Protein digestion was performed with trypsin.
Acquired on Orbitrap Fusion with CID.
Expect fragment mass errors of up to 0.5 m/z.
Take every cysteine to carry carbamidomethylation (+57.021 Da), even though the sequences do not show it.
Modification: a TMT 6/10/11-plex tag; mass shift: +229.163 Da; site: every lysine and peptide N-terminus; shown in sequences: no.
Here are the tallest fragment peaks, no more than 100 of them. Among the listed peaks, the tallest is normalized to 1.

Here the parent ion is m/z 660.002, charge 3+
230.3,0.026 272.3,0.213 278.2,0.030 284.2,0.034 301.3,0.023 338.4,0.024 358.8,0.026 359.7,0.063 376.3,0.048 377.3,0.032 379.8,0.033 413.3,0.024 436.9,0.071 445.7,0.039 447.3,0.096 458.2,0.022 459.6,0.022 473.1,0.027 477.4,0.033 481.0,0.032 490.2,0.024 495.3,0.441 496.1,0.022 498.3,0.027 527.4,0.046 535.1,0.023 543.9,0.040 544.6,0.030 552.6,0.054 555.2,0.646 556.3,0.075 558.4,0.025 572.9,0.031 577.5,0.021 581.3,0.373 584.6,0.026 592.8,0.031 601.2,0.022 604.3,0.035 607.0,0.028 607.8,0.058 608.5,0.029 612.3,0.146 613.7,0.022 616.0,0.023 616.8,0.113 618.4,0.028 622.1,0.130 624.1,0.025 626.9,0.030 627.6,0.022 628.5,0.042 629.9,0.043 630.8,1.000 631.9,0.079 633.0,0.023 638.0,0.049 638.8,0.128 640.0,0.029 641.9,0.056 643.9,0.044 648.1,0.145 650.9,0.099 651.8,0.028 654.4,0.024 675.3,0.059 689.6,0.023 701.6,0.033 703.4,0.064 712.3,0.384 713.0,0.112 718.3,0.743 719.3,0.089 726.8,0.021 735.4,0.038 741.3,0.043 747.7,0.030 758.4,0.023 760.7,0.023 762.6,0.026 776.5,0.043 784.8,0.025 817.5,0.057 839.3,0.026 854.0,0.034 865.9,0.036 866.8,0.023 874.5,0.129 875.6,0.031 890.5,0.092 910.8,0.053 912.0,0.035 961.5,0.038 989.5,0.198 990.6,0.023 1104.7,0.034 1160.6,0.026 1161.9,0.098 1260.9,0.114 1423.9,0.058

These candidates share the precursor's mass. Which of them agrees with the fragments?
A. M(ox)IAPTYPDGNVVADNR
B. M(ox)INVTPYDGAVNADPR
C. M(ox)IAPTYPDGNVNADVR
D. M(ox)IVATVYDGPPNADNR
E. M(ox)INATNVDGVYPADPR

E, i.e. M(ox)INATNVDGVYPADPR. Tally of matched b and y ions: 2 for A, 7 for B, 3 for C, 2 for D and 21 for E.

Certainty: 99%
Peak labels: y2 = 272.3 | y4 = 458.2 | b2 = 490.2 | y9^2 = 495.3 | y5 = 555.2 | y5 13C = 556.3 | b9^2 = 581.3 | b3 = 604.3 | b10-H2O^2 = 622.1 | b10^2 = 630.8 | b4 = 675.3 | b11^2 = 712.3 | y6 = 718.3 | y6 13C = 719.3 | b5-H2O = 758.4 | b5 = 776.5 | y7 = 817.5 | y8 = 874.5 | y8 13C = 875.6 | b6 = 890.5 | y9 or b7 = 989.5 | b8 = 1104.7 | b9 = 1161.9 | b10 = 1260.9